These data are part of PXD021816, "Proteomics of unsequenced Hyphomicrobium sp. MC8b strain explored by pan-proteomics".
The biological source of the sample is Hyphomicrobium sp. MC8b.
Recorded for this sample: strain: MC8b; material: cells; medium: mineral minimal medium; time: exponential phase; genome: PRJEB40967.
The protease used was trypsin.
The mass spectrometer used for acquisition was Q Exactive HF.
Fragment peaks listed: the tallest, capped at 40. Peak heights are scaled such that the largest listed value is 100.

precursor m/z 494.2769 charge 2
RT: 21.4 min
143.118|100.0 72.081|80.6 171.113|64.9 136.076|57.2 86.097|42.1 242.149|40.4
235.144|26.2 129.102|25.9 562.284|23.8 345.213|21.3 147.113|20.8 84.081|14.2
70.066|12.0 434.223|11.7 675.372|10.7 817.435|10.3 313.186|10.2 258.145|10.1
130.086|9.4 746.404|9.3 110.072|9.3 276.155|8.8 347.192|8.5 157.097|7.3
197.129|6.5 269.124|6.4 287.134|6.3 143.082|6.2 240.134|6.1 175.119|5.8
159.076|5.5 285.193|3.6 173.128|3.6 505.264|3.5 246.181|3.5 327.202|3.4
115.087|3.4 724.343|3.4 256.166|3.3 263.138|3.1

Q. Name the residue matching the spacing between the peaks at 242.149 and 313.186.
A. A difference of 71.037 is observed; it matches alanine (A), residue mass 71.037.

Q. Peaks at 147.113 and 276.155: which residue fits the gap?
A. The match is glutamate (E): gap 129.042, residue mass 129.043.

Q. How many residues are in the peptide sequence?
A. It has 9 residues.

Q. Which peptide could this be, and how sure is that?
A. (+42.01)-AKAQISAEK, high or AK(+42.01)AQISAEK, very low
The fragments leave the site open.

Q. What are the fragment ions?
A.
84.081 → imm. K-NH3
86.097 → imm. L/I
129.102 → y1-H2O
130.086 → y1-NH3
147.113 → y1
242.149 → b2
258.145 → y2-H2O
276.155 → y2
285.193 → a3
313.186 → b3
347.192 → y3
434.223 → y4
675.372 → y6
746.404 → y7

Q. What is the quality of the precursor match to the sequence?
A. The m/z calculates to 494.2771, so the error is -0.4 ppm.

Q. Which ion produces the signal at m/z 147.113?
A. Identity of m/z 147.113: y1 - the last residue (K), charge 1+.